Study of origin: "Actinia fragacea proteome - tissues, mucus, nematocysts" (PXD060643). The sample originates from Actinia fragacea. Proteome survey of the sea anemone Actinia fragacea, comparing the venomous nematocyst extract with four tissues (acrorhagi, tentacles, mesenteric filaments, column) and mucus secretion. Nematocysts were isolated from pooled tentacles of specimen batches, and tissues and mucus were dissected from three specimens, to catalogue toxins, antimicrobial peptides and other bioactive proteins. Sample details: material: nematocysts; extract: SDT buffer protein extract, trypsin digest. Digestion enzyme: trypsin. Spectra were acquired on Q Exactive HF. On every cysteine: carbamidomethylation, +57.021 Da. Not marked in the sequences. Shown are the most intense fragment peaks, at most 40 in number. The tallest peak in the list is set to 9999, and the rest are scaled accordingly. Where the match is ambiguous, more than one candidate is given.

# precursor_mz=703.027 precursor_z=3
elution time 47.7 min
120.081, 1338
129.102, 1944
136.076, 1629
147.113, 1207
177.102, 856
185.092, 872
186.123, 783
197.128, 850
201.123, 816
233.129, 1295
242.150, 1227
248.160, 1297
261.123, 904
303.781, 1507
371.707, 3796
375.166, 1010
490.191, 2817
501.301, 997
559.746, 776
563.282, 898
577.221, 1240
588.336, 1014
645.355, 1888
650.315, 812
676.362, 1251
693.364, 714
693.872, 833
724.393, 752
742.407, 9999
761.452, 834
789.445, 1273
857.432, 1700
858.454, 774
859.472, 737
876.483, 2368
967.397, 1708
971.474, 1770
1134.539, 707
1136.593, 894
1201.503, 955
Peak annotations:
129.102: y1-H2O
136.076: immonium Y
147.113: y1
185.092: int. SP
186.123: b2
197.128: int. PV
201.123: int. LS
233.129: int. PY-CO
242.150: y5-H2O^2
248.160: y2
261.123: int. PY
371.707: y8^2
375.166: int. PYN
490.191: int. PYND
501.301: y5
563.282: b5
588.336: y6
645.355: y7
676.362: b6
724.393: y8-H2O
742.407: y8
761.452: a7
789.445: b7
857.432: y9
876.483: b8
971.474: y10
1134.539: y11
1136.593: b10
Top hit: GKVDYILSPYNDPGSGPVTK (confidence 99%)
Mods: none; Monoisotopic mass: 2106.0633 Da; Share of listed intensity explained: 79%; Bonds covered: 14 of 19; Neutral mass: 2106.059 Da; Residues whose order the peaks leave open: G1-K2, V3-Y5, G16-V18